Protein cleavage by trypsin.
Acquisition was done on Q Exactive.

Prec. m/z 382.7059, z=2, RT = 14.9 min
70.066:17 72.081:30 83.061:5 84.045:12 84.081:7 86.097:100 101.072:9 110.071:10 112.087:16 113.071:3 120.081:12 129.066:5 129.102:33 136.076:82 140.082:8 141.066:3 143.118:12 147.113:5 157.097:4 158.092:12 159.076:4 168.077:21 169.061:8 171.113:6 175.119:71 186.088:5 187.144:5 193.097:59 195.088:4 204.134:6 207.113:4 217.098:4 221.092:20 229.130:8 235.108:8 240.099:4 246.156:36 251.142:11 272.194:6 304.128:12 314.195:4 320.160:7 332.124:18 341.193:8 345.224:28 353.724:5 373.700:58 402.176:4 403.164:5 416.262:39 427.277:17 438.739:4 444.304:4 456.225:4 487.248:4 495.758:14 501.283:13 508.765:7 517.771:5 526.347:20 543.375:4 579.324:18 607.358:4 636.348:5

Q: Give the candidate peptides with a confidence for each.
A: QGYAVAR
Posterior probability: 0.99

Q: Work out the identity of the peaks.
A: y1 = 175.119, y2 = 246.156, y3 = 345.224, y4 = 416.262, y5 = 579.324, y6 = 636.348, b2 = 186.088, y2-NH3 = 229.130, b2-H2O = 168.077, b2-NH3 = 169.061, b3-NH3 = 332.124, b4-H2O = 402.176, b4-NH3 = 403.164, a1 = 101.072, a2 = 158.092, parent-H2O(2+) = 373.700, internal-AV-CO = 143.118, internal-AV = 171.113, internal-GY-CO = 193.097, internal-YA-CO = 207.113, internal-GY = 221.092, internal-YA = 235.108, imm(V) = 72.081, imm(Q-NH3) = 84.045, imm(R-NH3) = 112.087, imm(Y) = 136.076

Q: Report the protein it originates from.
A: Coenzyme A biosynthesis bifunctional protein CoaBC (coaBC, Q0RF86), residues 235 to 241.

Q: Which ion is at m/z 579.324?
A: The ion y5 gives the peak at m/z 579.324; it corresponds to the last 5 residues (YAVAR), charge 1+.

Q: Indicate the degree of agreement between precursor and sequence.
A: -0.6 ppm, based on a calculated m/z of 382.7061.